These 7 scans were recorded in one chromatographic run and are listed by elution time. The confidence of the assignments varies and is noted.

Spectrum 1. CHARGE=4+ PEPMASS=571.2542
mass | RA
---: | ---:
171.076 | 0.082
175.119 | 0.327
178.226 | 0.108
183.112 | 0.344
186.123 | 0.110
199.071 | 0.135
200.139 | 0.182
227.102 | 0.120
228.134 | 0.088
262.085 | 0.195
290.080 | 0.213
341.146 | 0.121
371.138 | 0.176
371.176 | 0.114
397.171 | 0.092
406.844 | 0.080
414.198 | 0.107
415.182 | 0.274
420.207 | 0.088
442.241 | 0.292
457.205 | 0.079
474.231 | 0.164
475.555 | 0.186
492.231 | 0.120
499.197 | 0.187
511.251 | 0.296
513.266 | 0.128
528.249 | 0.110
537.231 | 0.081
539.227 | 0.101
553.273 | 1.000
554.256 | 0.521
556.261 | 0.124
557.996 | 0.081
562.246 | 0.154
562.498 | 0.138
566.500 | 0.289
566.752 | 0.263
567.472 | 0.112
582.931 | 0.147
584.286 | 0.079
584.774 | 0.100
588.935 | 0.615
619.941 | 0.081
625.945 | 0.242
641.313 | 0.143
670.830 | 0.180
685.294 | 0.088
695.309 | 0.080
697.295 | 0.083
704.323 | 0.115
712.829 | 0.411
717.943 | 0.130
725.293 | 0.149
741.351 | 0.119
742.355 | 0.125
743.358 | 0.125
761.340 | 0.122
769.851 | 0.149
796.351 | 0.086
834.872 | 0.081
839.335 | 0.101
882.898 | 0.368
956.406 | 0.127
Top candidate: QVC[Carbamidomethyl]EPENPC[Carbamidomethyl]KDKTHNC[Carbamidomethyl]HK selected as M+1 - 90%
Molecular formula: C91H145N31O32S3 | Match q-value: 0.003 | Organism: Homo sapiens | Residues whose order the peaks leave open: Q1-V2, C3-E4, P5-E6, P8-C9, K10-K12, H14-K18
Explained peaks:
695.309: y(5)
796.351: y(6)
584.286: y(9)²⁺
712.829: y(11)²⁺
475.555: y(11)³⁺
769.851: y(12)²⁺
882.898: y(14)²⁺
588.935: y(14)³⁺
685.294: y(16)³⁺
228.134: b(2)
704.323: y(11)-NH3²⁺
761.340: y(12)-NH3²⁺
371.138: b(3)-NH3
499.197: b(4)-H2O
725.293: b(6)-H2O
839.335: b(7)-H2O
200.139: a(2)
566.500: p-H2O⁴⁺
566.752: p-NH3⁴⁺
341.146: int PEN

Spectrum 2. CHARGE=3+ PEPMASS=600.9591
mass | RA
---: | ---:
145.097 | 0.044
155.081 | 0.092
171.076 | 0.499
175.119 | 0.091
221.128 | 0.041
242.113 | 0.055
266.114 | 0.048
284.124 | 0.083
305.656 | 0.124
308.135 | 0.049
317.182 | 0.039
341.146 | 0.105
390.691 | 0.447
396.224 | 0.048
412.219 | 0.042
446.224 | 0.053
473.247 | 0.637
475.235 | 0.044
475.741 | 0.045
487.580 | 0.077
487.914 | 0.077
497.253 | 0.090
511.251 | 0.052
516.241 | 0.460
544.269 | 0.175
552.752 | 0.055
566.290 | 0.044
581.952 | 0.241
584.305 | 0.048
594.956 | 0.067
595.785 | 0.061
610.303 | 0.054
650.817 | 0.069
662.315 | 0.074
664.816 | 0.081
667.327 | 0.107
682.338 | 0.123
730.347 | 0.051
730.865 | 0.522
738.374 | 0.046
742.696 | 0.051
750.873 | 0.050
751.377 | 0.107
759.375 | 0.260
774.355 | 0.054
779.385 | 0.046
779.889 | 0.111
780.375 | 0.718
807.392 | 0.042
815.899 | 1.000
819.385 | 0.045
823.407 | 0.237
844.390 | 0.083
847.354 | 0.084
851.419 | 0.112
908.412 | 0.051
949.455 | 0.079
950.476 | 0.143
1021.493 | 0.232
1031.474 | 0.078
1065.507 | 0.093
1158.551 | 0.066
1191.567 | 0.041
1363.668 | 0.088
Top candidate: GP[Oxidation]P[Oxidation]GPP[Oxidation]GKDGLP[Oxidation]GHP[Oxidation]GQR - 75%
Explained peaks:
175.119: y(1)
473.247: y(4)
610.303: y(5)
305.656: y(5)²⁺
667.327: y(6)
780.375: y(7)
390.691: y(7)²⁺
950.476: y(9)
475.741: y(9)²⁺
1065.507: y(10)
1363.668: y(13)
682.338: y(13)²⁺
730.865: y(14)²⁺
759.375: y(15)²⁺
815.899: y(16)²⁺
544.269: y(16)³⁺
581.952: y(17)³⁺
171.076: b(2)
284.124: b(3)
341.146: b(4)
908.412: b(10)
1021.493: b(11)
511.251: b(11)²⁺
1191.567: b(13)
664.816: b(14)²⁺
807.392: y(16)-NH3²⁺
266.114: b(3)-H2O
594.956: p-H2O³⁺
155.081: int GP
308.135: int P[Oxidation]GH
396.224: int PP[Oxidation]GK
566.290: int P[Oxidation]GPP[Oxidation]GK
584.305: int P[Oxidation]GKDGL

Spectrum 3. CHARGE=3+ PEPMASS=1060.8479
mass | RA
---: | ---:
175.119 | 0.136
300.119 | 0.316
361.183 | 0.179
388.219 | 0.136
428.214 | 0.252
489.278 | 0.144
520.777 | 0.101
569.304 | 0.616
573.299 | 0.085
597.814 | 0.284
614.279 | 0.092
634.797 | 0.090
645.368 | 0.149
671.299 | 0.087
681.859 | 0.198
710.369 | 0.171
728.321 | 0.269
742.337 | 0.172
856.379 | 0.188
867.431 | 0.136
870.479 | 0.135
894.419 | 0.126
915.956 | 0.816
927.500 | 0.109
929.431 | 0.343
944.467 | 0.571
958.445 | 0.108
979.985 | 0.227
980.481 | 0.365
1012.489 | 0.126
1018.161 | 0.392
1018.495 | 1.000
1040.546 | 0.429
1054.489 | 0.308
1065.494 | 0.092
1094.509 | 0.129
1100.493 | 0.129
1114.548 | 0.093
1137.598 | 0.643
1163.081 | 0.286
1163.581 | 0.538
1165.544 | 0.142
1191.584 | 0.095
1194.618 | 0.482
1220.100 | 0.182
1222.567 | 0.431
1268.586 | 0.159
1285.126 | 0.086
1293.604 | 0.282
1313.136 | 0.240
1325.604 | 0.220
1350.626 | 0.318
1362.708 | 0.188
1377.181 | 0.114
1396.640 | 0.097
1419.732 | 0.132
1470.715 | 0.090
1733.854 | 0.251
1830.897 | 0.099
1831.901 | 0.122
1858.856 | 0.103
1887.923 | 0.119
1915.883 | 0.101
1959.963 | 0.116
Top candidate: GAP[Oxidation]GEKGEGGPP[Oxidation]GVAGPP[Oxidation]GGSGPAGPP[Oxidation]GPQGVKGER - 65%
Explained peaks:
175.119: y(1)
361.183: y(3)
489.278: y(4)
645.368: y(6)
870.479: y(8)
927.500: y(9)
1040.546: y(10)
520.777: y(10)²⁺
1137.598: y(11)
569.304: y(11)²⁺
1194.618: y(12)
597.814: y(12)²⁺
1362.708: y(14)
681.859: y(14)²⁺
1419.732: y(15)
710.369: y(15)²⁺
1733.854: y(19)
867.431: y(19)²⁺
1830.897: y(20)
915.956: y(20)²⁺
1887.923: y(21)
944.467: y(21)²⁺
979.985: y(22)²⁺
1114.548: y(25)²⁺
1163.081: y(26)²⁺
1191.584: y(27)²⁺
1220.100: y(28)²⁺
1313.136: y(30)²⁺
1377.181: y(31)²⁺
980.481: y(33)³⁺
1018.161: y(34)³⁺
742.337: b(8)
856.379: b(10)
1222.567: b(14)
1293.604: b(15)
1350.626: b(16)
1915.883: b(23)
958.445: b(23)²⁺
1268.586: b(30)²⁺
300.119: int P[Oxidation]GE
428.214: int P[Oxidation]GEK
614.279: int P[Oxidation]GEKGE
1018.495: y(34)³⁺ iso1
1163.581: y(26)²⁺ iso1
1831.901: y(20) iso1

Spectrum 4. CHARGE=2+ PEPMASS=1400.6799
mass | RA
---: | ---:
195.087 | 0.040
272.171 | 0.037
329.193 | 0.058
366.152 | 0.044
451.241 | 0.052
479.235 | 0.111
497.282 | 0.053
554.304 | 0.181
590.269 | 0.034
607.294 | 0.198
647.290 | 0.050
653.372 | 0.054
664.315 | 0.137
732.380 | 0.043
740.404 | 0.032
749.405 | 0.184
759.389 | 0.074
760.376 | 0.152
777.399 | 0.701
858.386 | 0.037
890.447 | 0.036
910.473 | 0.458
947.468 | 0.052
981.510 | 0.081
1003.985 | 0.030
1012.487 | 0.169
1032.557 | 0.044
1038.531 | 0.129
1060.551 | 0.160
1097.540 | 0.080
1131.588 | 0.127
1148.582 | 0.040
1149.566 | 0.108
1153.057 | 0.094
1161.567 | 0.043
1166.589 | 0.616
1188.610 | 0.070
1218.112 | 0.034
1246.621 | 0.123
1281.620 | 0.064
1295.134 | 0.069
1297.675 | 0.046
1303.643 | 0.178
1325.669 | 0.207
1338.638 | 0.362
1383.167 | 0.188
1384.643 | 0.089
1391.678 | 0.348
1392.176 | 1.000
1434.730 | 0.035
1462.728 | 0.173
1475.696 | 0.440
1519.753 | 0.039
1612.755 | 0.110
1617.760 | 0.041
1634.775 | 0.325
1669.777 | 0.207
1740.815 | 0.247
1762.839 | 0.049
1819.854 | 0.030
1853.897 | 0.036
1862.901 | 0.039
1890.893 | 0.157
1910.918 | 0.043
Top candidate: GHNGLQGLP[Oxidation]GIAGHHGDQGAP[Oxidation]GSVGPAGPR - 75%
Explained peaks:
272.171: y(2)
329.193: y(3)
497.282: y(5)
554.304: y(6)
653.372: y(7)
740.404: y(8)
910.473: y(10)
981.510: y(11)
1038.531: y(12)
1166.589: y(13)
1281.620: y(14)
1338.638: y(15)
1475.696: y(16)
1612.755: y(17)
1669.777: y(18)
1740.815: y(19)
1853.897: y(20)
1910.918: y(21)
1012.487: y(22)²⁺
1097.540: y(24)²⁺
1161.567: y(25)²⁺
1218.112: y(26)²⁺
1246.621: y(27)²⁺
1303.643: y(28)²⁺
195.087: b(2)
366.152: b(4)
479.235: b(5)
607.294: b(6)
664.315: b(7)
777.399: b(8)
890.447: b(9)
947.468: b(10)
1060.551: b(11)
1131.588: b(12)
1188.610: b(13)
1325.669: b(14)
1462.728: b(15)
1519.753: b(16)
760.376: b(16)²⁺
1634.775: b(17)
1762.839: b(18)
1819.854: b(19)
1890.893: b(20)
1148.582: y(13)-H2O
1149.566: y(13)-NH3
1153.057: y(25)-NH3²⁺
1295.134: y(28)-NH3²⁺
590.269: b(6)-NH3
647.290: b(7)-NH3
759.389: b(8)-H2O
1617.760: b(17)-NH3
451.241: a(5)
749.405: a(8)
1032.557: a(11)
1297.675: a(14)
1434.730: a(15)
1862.901: a(20)
1391.678: p-H2O²⁺
1392.176: p-NH3²⁺

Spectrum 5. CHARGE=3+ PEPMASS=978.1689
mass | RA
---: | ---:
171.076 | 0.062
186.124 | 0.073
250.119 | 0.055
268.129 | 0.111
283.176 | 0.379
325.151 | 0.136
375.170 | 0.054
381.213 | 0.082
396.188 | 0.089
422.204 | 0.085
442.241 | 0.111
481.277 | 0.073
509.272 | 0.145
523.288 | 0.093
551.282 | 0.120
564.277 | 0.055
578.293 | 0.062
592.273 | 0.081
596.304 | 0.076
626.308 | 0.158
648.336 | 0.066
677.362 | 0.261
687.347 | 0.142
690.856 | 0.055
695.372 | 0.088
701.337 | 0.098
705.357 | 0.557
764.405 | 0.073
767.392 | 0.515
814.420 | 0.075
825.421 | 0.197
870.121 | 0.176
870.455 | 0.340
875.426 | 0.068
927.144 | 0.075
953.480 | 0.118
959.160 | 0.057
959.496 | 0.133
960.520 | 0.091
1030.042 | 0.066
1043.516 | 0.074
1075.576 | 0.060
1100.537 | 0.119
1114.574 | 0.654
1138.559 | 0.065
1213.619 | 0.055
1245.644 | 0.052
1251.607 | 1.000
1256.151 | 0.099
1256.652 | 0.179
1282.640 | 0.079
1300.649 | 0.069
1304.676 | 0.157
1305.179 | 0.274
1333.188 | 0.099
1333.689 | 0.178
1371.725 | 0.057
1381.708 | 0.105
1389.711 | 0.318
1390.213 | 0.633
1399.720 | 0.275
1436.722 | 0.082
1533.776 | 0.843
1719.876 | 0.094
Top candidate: GPP[Oxidation]GPP[Oxidation]GIP[Oxidation]GPAGISVPGKP[Oxidation]GQQGPTGAP[Oxidation]GPR - 70%
Explained peaks:
442.241: y(4)
825.421: y(9)
953.480: y(10)
1138.559: y(12)
1251.607: y(13)
626.308: y(13)²⁺
1436.722: y(15)
1533.776: y(16)
767.392: y(16)²⁺
1719.876: y(18)
1114.574: y(24)²⁺
1256.151: y(27)²⁺
1304.676: y(28)²⁺
1333.188: y(29)²⁺
1389.711: y(30)²⁺
959.160: y(31)³⁺
268.129: b(3)
325.151: b(4)
422.204: b(5)
592.273: b(7)
705.357: b(8)
875.426: b(10)
1043.516: b(12)
1100.537: b(13)
1213.619: b(14)
1300.649: b(15)
1399.720: b(16)
250.119: b(3)-H2O
687.347: b(8)-H2O
1282.640: b(15)-H2O
1381.708: b(16)-H2O
564.277: a(7)
677.362: a(8)
1371.725: a(16)
171.076: int P[Oxidation]G
186.124: int GK
283.176: int PGK
381.213: int PP[Oxidation]GI
396.188: int P[Oxidation]GPAG
509.272: int P[Oxidation]GPAGI
551.282: int P[Oxidation]GPP[Oxidation]GI
959.496: y(31)³⁺ iso1
1256.652: y(27)²⁺ iso1
1305.179: y(28)²⁺ iso1
1333.689: y(29)²⁺ iso1
1390.213: y(30)²⁺ iso1

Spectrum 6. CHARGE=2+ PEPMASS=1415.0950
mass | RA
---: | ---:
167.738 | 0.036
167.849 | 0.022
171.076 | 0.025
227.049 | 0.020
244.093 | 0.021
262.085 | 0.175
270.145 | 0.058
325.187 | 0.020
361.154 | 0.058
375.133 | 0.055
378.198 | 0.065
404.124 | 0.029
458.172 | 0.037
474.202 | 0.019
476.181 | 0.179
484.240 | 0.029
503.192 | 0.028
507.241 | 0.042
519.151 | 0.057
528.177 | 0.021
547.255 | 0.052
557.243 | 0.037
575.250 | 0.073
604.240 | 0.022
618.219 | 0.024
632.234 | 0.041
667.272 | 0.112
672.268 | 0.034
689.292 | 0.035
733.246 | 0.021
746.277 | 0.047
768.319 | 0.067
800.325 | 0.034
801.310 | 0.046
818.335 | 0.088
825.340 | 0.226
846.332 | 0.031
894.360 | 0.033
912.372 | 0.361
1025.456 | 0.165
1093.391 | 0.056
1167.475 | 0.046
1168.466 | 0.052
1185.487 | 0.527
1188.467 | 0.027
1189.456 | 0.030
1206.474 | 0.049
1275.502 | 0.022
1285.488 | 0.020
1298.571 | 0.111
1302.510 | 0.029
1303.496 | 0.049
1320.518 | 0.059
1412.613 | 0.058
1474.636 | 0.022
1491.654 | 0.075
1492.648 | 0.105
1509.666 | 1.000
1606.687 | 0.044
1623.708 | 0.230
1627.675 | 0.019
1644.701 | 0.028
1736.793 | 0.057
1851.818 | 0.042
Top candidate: unidentified

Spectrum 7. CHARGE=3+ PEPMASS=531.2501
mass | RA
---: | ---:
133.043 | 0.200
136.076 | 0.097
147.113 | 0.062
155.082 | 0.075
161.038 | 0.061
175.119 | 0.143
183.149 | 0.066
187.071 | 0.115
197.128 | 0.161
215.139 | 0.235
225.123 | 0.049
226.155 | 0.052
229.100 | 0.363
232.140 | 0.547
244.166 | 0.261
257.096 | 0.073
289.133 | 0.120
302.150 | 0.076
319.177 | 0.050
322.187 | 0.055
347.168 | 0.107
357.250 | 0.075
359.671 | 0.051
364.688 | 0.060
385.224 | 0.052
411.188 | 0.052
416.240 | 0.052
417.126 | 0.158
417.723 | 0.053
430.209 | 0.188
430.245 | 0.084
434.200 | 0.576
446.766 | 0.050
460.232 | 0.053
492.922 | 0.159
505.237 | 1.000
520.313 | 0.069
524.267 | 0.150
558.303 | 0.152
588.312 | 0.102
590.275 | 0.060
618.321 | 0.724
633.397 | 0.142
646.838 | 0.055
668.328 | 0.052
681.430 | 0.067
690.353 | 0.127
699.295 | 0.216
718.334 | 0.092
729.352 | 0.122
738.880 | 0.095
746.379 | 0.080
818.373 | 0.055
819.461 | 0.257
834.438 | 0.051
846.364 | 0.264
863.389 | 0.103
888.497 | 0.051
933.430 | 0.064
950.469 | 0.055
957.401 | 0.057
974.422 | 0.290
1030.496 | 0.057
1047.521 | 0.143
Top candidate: no reliable match

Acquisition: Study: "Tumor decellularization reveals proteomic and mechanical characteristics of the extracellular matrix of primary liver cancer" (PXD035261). Derived from Homo sapiens. Enzyme: trypsin. Acquisition: HCD on Orbitrap Fusion Lumos.